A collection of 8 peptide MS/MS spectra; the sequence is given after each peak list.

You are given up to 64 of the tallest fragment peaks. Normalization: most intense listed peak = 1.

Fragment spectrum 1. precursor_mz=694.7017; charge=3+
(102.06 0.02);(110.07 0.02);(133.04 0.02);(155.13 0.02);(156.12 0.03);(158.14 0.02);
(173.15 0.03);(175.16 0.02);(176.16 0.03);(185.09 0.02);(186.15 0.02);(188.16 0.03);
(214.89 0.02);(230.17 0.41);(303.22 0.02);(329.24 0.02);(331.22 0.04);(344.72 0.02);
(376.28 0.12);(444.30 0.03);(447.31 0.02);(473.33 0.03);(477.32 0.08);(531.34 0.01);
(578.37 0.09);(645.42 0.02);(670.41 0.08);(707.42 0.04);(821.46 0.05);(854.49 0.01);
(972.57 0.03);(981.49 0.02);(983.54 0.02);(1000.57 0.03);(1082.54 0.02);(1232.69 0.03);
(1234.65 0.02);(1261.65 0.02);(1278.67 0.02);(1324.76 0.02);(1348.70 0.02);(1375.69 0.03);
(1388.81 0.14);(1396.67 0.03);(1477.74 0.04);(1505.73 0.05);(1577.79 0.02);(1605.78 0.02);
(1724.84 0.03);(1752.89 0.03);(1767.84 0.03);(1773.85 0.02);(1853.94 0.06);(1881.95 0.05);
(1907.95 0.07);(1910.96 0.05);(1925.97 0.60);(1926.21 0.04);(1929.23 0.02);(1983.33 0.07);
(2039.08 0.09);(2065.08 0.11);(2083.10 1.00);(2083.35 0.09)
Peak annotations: 376.28 y1+ +K[+229.1629], 477.32 y2+ +T, 578.37 y3+ +T, 707.42 y4+ +E, 821.46 y5+ +N, 981.49 y6+ +C[+57.0215], 1082.54 y7+ +T, 331.22 b1+ +[+229.1629]-T, 444.30 b2+ +L, 531.34 b3+ +S, 1000.57 b7+, 1261.65 b9+ +TC[+57.0215], 1375.69 b10+ +N, 1605.78 b12+ +ET, 670.41 b4-NH3+, 854.49 b6-NH3+, 983.54 b7-NH3+, 303.22 a1+, 972.57 a7+, 1577.79 a12+, 102.06 Imm-E, 133.04 Imm-C(cam), 230.17 intact tag
Possible sequences:
1. [+229.1629]-TLSRPSETC[+57.0215]NETTK[+229.1629]: 0.99
Modifications: a TMT 6/10/11-plex tag on the N-terminus, carbamidomethylation on C9 and a TMT 6/10/11-plex tag on K14; Molecular formula: C80[13C]8H150N22[15N]2O31S; Calculated mass: 2081.0829 Da; Neutral mass: 2081.083 Da; Residues the ladder does not order: R4-E7

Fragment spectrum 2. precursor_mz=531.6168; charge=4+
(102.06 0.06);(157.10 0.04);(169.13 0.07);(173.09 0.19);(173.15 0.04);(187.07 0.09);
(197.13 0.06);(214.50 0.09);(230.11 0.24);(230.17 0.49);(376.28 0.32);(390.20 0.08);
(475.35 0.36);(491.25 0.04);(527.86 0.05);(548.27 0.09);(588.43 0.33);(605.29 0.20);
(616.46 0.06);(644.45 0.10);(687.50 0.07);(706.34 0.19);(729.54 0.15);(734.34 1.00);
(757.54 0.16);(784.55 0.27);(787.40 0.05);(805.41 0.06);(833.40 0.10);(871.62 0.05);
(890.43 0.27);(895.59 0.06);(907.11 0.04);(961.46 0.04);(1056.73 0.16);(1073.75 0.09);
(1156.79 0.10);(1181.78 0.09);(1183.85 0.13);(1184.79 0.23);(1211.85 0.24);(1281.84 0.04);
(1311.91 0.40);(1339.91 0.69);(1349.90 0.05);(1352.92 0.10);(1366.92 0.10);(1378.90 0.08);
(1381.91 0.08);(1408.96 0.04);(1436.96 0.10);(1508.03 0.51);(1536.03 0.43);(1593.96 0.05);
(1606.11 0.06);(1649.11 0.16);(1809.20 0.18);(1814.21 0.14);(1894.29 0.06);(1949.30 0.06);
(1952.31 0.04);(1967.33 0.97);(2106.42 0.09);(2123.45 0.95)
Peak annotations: 376.28 y1+ +K[+229.1629], 475.35 y2+ +V, 588.43 y3+ +I, 687.50 y4+ +V, 784.55 y5+ +P, 1366.92 y8+ +PK[+229.1629]Q, 644.45 b2+ +[+229.1629]-GK[+229.1629], 757.54 b3+ +L, 1211.85 b5+ +PK[+229.1629], 1339.91 b6+ +Q, 1436.96 b7+ +P, 1536.03 b8+ +V, 1649.11 b9+ +I, 895.59 y6-NH3+, 1349.90 y8-NH3+, 616.46 a2+, 729.54 a3+, 1183.85 a5+, 1311.91 a6+, 1408.96 a7+, 1508.03 a8+, 2123.45 p+, 230.17 intact tag
Possible sequences:
1. [+229.1629]-GK[+229.1629]LPK[+229.1629]QPVIVK[+229.1629]: 0.99
Modifications: a TMT 6/10/11-plex tag on the N-terminus, a TMT 6/10/11-plex tag on K2, a TMT 6/10/11-plex tag on K5 and a TMT 6/10/11-plex tag on K11; Molecular formula: C89[13C]16H183N19[15N]4O21; Calculated mass: 2122.4377 Da; Neutral mass: 2122.438 Da; Residues the ladder does not order: G1-K2, P4-K5

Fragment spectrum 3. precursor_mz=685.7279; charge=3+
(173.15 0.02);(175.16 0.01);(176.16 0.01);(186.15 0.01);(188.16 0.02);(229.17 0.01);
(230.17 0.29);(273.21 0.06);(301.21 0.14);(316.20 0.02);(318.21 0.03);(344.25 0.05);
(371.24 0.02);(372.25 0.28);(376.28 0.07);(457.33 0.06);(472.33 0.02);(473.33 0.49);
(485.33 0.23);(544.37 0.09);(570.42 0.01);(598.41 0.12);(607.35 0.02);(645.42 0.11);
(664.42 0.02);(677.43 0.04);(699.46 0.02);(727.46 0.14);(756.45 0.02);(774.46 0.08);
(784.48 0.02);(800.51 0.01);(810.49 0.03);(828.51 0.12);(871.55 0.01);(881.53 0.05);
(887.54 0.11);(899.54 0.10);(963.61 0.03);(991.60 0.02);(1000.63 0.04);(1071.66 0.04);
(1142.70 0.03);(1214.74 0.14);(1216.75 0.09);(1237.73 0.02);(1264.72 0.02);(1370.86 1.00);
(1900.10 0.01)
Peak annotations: 376.28 y1+ +K[+229.1629], 607.35 y3+ +C[+57.0215]A, 991.60 b5+, 1264.72 b7+ +IC[+57.0215], 963.61 a5+, 230.17 intact tag
Possible sequences:
1. [+229.1629]-SK[+229.1629]GPYIC[+57.0215]ALC[+57.0215]AK[+229.1629]: 0.90
Modifications: a TMT 6/10/11-plex tag on the N-terminus, a TMT 6/10/11-plex tag on K2, carbamidomethylation on C7, carbamidomethylation on C10 and a TMT 6/10/11-plex tag on K12; Molecular formula: C83[13C]12H158N19[15N]3O23S2; Calculated mass: 2054.1625 Da; Neutral mass: 2054.162 Da; Residues the ladder does not order: S1-Y5, I6-C7, A8-L9, C10-A11

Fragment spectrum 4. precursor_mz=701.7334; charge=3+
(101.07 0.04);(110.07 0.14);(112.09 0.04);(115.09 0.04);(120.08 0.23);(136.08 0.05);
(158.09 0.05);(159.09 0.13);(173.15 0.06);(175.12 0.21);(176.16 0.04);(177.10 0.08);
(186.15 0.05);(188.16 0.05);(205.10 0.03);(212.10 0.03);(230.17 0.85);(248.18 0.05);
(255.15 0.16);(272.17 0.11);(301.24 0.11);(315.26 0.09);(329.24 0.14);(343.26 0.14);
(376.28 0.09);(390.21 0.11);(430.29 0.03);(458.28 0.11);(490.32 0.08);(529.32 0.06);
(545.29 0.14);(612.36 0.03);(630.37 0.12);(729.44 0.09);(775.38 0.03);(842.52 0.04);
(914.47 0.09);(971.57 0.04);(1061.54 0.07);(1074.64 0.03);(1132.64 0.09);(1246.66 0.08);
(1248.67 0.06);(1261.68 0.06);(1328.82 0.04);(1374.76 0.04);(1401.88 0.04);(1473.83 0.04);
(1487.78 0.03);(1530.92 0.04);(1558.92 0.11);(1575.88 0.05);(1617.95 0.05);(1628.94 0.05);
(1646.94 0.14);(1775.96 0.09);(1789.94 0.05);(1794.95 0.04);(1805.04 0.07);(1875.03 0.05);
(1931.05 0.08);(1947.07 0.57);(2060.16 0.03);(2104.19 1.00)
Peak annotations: 175.12 y1+ +R, 272.17 y2+ +P, 545.29 y4+ +SW, 775.38 y6+ +TE, 1132.64 y7+ +K[+229.1629], 1261.68 y8+ +E, 1374.76 y9+ +I, 1473.83 y10+ +V, 329.24 b1+ +[+229.1629]-V, 458.28 b2+ +E, 529.32 b3+ +A, 630.37 b4+ +T, 729.44 b5+ +V, 842.52 b6+ +I, 971.57 b7+ +E, 1328.82 b8+ +K[+229.1629], 1558.92 b10+ +TE, 158.09 y1-NH3+, 255.15 y2-NH3+, 612.36 b4-H2O+, 301.24 a1+, 430.29 a2+, 1530.92 a10+, 112.09 Imm-R-NH3, 159.09 Imm-W, 230.17 intact tag
Possible sequences:
1. [+229.1629]-VEATVIEK[+229.1629]TESWPR: 0.99
Modifications: a TMT 6/10/11-plex tag on the N-terminus and a TMT 6/10/11-plex tag on K8; Molecular formula: C89[13C]8H157N21[15N]2O28; Calculated mass: 2102.1777 Da; Neutral mass: 2102.178 Da; Residues the ladder does not order: T9-E10, S11-W12

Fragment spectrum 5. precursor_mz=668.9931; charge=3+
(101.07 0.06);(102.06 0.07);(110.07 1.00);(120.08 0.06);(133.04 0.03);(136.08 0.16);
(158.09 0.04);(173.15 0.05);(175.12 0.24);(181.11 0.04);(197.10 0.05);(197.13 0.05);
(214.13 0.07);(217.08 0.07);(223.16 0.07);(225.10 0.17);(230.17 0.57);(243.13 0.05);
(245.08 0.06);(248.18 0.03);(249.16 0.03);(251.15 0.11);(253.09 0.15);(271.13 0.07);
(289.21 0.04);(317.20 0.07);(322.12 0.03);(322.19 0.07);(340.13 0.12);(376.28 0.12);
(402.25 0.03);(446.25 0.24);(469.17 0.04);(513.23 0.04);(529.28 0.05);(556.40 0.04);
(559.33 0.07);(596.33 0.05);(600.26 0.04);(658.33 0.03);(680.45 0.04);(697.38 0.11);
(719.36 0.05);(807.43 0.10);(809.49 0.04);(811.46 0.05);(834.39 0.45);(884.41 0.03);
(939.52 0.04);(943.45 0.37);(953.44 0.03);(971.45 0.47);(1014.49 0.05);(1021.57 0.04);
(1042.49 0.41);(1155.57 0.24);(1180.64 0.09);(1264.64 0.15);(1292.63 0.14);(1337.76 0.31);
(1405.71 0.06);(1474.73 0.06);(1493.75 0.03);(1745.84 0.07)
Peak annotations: 513.23 y4+, 600.26 y5+ +S, 446.25 b2+ +[+229.1629]-TD, 559.33 b3+ +L, 719.36 b4+ +C[+57.0215], 834.39 b5+ +D, 971.45 b6+ +H, 1042.49 b7+ +A, 1155.57 b8+ +L, 1292.63 b9+ +H, 1405.71 b10+ +I, 243.13 y2-H2O+, 953.44 b6-H2O+, 1474.73 b11-H2O+, 943.45 a6+, 1014.49 a7+, 1264.64 a9+, 197.10 SH-CO internal, 217.08 DE-CO internal, 223.16 LH-CO internal, 225.10 SH internal, 245.08 DE internal, 251.15 LH internal, 253.09 DH internal, 322.12 SHD-H2O internal, 322.19 HAL internal, 340.13 SHD internal, 469.17 SHDE internal, 102.06 Imm-E, 110.07 Imm-H, 133.04 Imm-C(cam), 230.17 intact tag
Possible sequences:
1. [+229.1629]-TDLC[+57.0215]DHALHISHDEL: 0.99
Modifications: a TMT 6/10/11-plex tag on the N-terminus and carbamidomethylation on C4; Molecular formula: C82[13C]4H134N23[15N]O29S; Calculated mass: 2003.9574 Da; Neutral mass: 2003.957 Da; Residues the ladder does not order: T1-D2, H12-L15

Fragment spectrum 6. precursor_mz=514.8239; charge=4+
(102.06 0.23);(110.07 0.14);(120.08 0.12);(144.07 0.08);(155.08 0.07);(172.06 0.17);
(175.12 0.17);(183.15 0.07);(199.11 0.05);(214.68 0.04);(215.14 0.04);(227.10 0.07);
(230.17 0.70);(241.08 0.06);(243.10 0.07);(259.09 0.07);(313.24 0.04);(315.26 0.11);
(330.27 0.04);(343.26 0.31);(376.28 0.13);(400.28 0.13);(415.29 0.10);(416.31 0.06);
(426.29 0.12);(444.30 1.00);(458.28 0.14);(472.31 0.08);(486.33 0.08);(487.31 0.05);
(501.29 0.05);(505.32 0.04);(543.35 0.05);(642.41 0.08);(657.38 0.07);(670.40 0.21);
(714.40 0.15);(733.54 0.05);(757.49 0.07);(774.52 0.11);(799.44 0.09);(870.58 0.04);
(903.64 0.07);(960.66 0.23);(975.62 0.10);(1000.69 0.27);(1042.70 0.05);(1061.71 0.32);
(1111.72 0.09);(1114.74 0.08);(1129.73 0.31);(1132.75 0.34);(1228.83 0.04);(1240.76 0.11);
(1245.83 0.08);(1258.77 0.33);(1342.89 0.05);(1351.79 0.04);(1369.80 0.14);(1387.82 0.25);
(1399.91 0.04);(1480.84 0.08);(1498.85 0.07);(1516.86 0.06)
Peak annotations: 376.28 y1+ +K[+229.1629], 733.54 y2+ +K[+229.1629], 1000.69 y5+ +LPG, 501.29 b3+ +[+229.1629]-GVD, 230.17 intact tag
Possible sequences:
1. [+229.1629]-GVDASNALVLPGK[+229.1629]K[+229.1629]: 0.90
Modifications: a TMT 6/10/11-plex tag on the N-terminus, a TMT 6/10/11-plex tag on K13 and a TMT 6/10/11-plex tag on K14; Molecular formula: C84[13C]12H165N20[15N]3O25; Calculated mass: 2055.2661 Da; Neutral mass: 2055.266 Da; Residues the ladder does not order: G1-D3, A4-V9, L10-G12

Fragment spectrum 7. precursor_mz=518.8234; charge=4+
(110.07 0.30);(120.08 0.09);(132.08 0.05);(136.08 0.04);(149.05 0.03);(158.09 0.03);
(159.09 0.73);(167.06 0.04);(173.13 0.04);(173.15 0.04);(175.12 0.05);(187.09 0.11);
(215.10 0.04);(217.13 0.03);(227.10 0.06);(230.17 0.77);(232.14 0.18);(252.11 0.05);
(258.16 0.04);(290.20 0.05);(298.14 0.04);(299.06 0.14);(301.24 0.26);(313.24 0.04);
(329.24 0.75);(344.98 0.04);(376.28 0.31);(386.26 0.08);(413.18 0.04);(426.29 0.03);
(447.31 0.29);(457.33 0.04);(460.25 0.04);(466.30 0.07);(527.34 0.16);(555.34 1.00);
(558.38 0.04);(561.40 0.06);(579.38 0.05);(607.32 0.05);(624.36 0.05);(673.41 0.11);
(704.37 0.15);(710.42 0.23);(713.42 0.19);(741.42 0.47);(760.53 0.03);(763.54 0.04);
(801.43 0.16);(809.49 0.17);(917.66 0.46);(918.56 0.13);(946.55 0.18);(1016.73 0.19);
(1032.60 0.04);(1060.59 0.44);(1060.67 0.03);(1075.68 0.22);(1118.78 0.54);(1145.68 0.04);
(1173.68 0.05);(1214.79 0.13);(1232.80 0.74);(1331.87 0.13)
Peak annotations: 376.28 y1+ +K[+229.1629], 447.31 y2+ +A, 917.66 y4+ +K[+229.1629]L, 1016.73 y5+ +V, 1232.80 y7+ +DT, 1331.87 y8+ +V, 329.24 b1+ +[+229.1629]-V, 426.29 b2+ +P, 555.34 b3+ +E, 741.42 b4+ +W, 1214.79 y7-H2O+, 301.24 a1+, 527.34 a3+, 713.42 a4+, 215.10 VD internal, 227.10 PE internal, 413.18 PEW internal, 457.33 VK[+229.1629] internal, 558.38 TVK[+229.1629] internal, 673.41 DTVK[+229.1629] internal, 159.09 Imm-W, 230.17 intact tag
Possible sequences:
1. [+229.1629]-VPEWVDTVK[+229.1629]LAK[+229.1629]: 0.99
Modifications: a TMT 6/10/11-plex tag on the N-terminus, a TMT 6/10/11-plex tag on K9 and a TMT 6/10/11-plex tag on K12; Molecular formula: C89[13C]12H165N18[15N]3O24; Calculated mass: 2071.2650 Da; Neutral mass: 2071.264 Da; Residues the ladder does not order: D6-T7, K9-L10

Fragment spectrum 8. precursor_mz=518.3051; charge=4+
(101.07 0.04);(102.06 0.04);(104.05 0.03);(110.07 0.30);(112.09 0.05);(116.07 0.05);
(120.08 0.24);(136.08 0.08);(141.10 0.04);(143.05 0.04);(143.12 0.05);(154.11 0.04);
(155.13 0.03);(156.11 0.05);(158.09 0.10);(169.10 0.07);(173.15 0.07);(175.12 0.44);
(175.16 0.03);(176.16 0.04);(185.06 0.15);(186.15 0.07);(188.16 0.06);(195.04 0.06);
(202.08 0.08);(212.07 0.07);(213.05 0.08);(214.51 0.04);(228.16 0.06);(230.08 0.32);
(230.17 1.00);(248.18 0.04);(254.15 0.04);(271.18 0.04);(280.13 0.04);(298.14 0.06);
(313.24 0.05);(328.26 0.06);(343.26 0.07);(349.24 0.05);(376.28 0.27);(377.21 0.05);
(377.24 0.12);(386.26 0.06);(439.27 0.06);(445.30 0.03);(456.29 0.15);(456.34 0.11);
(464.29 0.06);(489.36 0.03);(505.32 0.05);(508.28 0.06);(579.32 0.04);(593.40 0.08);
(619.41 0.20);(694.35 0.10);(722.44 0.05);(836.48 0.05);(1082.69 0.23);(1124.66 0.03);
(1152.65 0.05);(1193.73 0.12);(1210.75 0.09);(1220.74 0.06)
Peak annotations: 175.12 y1+ +R, 619.41 y3+ +SK[+229.1629], 377.24 b1+ +[+229.1629]-F, 508.28 b2+ +M, 579.32 b3+ +A, 694.35 b4+ +D, 1152.65 b6+ +TK[+229.1629], 158.09 y1-NH3+, 349.24 a1+, 1124.66 a6+, 104.05 Imm-M, 112.09 Imm-R-NH3, 120.08 Imm-F, 230.17 intact tag
Possible sequences:
1. [+229.1629]-FMADTK[+229.1629]IADSK[+229.1629]R: 0.99
Modifications: a TMT 6/10/11-plex tag on the N-terminus, a TMT 6/10/11-plex tag on K6 and a TMT 6/10/11-plex tag on K11; Molecular formula: C83[13C]12H159N20[15N]3O25S; Calculated mass: 2069.1912 Da; Neutral mass: 2069.191 Da; Residues the ladder does not order: T5-K6, I7-D9, S10-K11

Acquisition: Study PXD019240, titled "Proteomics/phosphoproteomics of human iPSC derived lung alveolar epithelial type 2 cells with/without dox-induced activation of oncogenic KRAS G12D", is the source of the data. The sample was prepared from Homo sapiens. The enzyme used for digestion was trypsin. Instrument: Q Exactive HF-X. Where isotope peaks gave a fragment's charge, it was converted to its singly charged m/z.